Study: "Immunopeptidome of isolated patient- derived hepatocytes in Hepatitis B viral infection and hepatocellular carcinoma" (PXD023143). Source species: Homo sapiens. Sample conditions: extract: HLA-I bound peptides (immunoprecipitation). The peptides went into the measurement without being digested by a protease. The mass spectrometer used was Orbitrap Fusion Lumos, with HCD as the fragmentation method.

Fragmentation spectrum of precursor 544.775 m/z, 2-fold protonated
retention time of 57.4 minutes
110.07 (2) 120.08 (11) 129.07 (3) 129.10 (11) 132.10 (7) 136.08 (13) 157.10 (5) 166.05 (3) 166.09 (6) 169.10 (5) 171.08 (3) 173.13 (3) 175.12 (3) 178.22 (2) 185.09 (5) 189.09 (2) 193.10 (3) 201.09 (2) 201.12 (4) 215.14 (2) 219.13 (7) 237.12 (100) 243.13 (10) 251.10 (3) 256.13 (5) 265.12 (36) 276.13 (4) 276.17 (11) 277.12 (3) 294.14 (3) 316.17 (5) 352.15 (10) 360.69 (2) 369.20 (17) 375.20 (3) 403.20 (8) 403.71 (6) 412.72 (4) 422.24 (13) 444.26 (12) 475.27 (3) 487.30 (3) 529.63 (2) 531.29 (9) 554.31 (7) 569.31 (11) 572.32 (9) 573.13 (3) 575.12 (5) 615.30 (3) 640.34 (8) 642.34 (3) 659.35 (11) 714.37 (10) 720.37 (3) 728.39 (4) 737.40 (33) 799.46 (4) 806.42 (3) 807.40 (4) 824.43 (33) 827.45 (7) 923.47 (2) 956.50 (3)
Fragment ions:
- 120.08: F immonium
- 136.08: Y immonium
- 157.10: internal-SP-28
- 166.09: y1
- 169.10: internal-PA
- 185.09: internal-SP
- 237.12: a2
- 251.10: internal-YS
- 256.13: internal-SPA
- 265.12: b2
- 276.13: y2-18
- 276.17: internal-FK
- 277.12: y2-17
- 294.14: y2
- 316.17: internal-PAF
- 352.15: b3
- 360.69: y6-17(2+)
- 369.20: y6(2+)
- 403.20: internal-SPAF
- 403.71: y7-18(2+)
- 412.72: y7(2+)
- 422.24: y3
- 444.26: internal-PAFK
- 475.27: internal-AFKQ
- 569.31: y4
- 572.32: internal-PAFKQ
- 640.34: y5
- 720.37: y6-17
- 737.40: y6
- 806.42: y7-18
- 807.40: y7-17
- 824.43: y7
- 923.47: b8
Top candidate: TYSPAFKQF
Estimated probability: 99%
Alternatives: none close
Modifications: none
Formula: C53H73N11O14
Theoretical neutral mass: 1087.5338 Da
Matched intensity: 73%
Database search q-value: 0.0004
From protein: Glycogenin-2 (GYG2, O15488)
Location: 229-237
Species: Homo sapiens
Observed mass: 1087.535 Da
Residues whose order the peaks leave open: T1-Y2